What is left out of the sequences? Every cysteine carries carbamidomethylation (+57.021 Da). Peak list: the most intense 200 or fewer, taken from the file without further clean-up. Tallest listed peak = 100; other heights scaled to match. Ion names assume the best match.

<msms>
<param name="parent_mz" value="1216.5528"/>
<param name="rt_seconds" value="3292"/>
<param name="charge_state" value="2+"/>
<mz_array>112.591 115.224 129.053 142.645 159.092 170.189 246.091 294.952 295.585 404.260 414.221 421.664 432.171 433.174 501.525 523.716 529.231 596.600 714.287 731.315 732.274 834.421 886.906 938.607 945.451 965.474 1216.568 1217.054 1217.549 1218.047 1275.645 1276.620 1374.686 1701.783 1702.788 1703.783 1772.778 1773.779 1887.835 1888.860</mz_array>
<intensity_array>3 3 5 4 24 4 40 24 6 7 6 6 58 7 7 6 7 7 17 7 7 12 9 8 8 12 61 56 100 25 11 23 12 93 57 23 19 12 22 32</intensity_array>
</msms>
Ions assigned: 404.26 y3+ +TRK | 834.42 y7+ | 965.47 y8+ +M | 1374.69 y11+ +VFY | 1701.78 y14+ +PDD | 886.91 y15++ +A | 1887.84 y16+ +D | 246.09 b2+ +MN | 432.17 b3+ +W | 731.32 b6+ +IDA | 714.29 b6-NH3+ | 433.17 internal MATE | 159.09 imm. W | 1702.79 y14+ isotope | 1703.78 y14+ 2nd isotope
Peptide: MNWIDAPDDVFYMATEETRK [fairly confident]
Molecular formula: C107H158N26O35S2
Precursor mass error: +3.5 ppm
Explained intensity: 47%
Protein match: Metastasis-associated protein MTA1 (MTA1, Q13330)
Location: 648-667
Stretches of unproven order: M1-N2, P7-D9, V10-Y12, A14-E17, T18-K20

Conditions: Sample: Homo sapiens. Digestion protease: trypsin. Fragmentation was carried out by HCD.